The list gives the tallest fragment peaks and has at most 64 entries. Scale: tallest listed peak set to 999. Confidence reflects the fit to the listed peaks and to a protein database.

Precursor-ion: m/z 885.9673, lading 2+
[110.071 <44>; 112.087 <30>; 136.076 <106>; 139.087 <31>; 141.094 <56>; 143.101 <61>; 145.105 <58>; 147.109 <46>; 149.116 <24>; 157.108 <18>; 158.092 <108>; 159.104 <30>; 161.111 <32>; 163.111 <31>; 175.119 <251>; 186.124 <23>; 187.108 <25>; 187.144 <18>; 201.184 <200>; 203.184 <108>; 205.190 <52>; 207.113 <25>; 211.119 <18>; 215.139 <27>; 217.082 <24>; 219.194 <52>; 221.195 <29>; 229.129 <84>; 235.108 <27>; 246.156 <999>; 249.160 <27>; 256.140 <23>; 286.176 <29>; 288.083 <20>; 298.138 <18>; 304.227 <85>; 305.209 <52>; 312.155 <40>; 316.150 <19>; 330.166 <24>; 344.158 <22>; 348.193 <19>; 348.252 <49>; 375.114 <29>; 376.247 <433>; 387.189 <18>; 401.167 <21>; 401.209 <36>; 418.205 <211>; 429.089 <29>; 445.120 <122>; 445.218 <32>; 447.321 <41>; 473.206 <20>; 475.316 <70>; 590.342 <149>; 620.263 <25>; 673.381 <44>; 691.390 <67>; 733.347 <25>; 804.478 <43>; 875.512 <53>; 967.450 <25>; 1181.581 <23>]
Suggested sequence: [iTRAQ8plex]-AVDTLAYLSDGDAR
Chance of being right: 90%
Molecular formula: C69[13C]7H123N20[15N]O27 | Precursor error: +5.5 ppm | Matched intensity: 72% | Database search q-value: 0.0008 | Neutral mass: 1769.920 Da
Peak annotations: 246.156: y2, 376.247: b1, 175.119: y1, 418.205: y4, 590.342: b3, 158.092: y1-NH3, 136.076: imm. Y, 229.129: y2-NH3, 475.316: b2, 691.390: b4, 875.512: b6, 305.209: tag ion, 348.252: a1, 673.381: b4-H2O, 804.478: b5, 447.321: a2, 312.155: int DTL-H2O, 401.209: int DTLA, 112.087: imm. R-NH3, 286.176: int TLA, 375.114: int SDGD, 235.108: int AY, 215.139: int TL, 733.347: y7, 620.263: y6, 967.450: y9, 207.113: int AY-CO, 330.166: int DTL, 217.082: int DT, 1181.581: y11, 344.158: y3-NH3, 288.083: int DGD, 348.193: int LAY, 316.150: int VDT, 157.108: y1-H2O, 298.138: int VDT-H2O, 187.144: int TL-CO

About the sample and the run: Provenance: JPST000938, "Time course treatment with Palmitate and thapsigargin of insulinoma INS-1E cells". The sample material stems from Rattus rattus. Recorded for this sample: material: INS-1E insulinoma cells; strain: INS-1E. Peptides were generated by digestion with trypsin. For these measurements the instrument was LTQ Orbitrap Velos and fragmentation was done by HCD.